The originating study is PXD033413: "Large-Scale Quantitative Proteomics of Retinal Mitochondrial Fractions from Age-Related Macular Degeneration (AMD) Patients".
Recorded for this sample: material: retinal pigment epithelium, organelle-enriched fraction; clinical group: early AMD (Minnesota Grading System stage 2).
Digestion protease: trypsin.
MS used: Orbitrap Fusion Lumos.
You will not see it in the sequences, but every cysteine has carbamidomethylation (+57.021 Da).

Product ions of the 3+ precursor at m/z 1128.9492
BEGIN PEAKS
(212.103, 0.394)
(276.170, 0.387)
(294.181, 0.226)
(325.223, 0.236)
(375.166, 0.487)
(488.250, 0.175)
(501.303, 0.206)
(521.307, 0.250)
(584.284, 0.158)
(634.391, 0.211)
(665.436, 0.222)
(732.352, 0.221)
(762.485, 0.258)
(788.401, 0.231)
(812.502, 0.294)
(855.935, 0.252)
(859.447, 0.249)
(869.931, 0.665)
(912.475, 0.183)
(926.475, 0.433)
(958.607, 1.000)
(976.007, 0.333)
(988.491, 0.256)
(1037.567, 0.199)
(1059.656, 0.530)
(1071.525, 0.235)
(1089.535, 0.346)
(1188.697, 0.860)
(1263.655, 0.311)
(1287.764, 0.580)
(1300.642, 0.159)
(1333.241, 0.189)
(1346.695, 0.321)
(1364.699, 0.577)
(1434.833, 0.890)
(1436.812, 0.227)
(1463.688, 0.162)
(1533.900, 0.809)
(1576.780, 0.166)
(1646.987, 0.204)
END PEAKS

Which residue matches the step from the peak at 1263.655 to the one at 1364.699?
The two peaks differ by 101.044; this matches threonine (T), residue mass 101.048.

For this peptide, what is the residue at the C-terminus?
K (lysine).

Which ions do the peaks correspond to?
* 294.181 = y2
* 521.307 = y4
* 634.391 = y5
* 762.485 = y6
* 958.607 = y8
* 1059.656 = y9
* 1188.697 = y10
* 1287.764 = y11
* 1434.833 = y12
* 1533.900 = y13
* 1646.987 = y14
* 276.170 = b2
* 859.447 = b7
* 1263.655 = b11
* 1364.699 = b12
* 788.401 = b14^2
* 869.931 = b15^2
* 926.475 = b16^2
* 976.007 = b17^2
* 1346.695 = b12-H2O
* 212.103 = PN internal
* 325.223 = PVK internal
* 375.166 = PNY internal
* 488.250 = PNYI internal
* 584.284 = PSYVH internal
* 665.436 = PVKINL internal

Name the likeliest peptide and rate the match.
FKPSYVHSFGLTPNYIVFVETPVKINLFK
How sure: 0.99

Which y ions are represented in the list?
y2, y4, y5, y6, y8, y9, y10, y11, y12, y13 and y14.

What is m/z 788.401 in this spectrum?
m/z 788.401, ion b14^2, the first 14 residues (FKPSYVHSFGLTPN), charge 2+.

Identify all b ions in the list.
b2, b7, b11, b12, b14, b15, b16 and b17.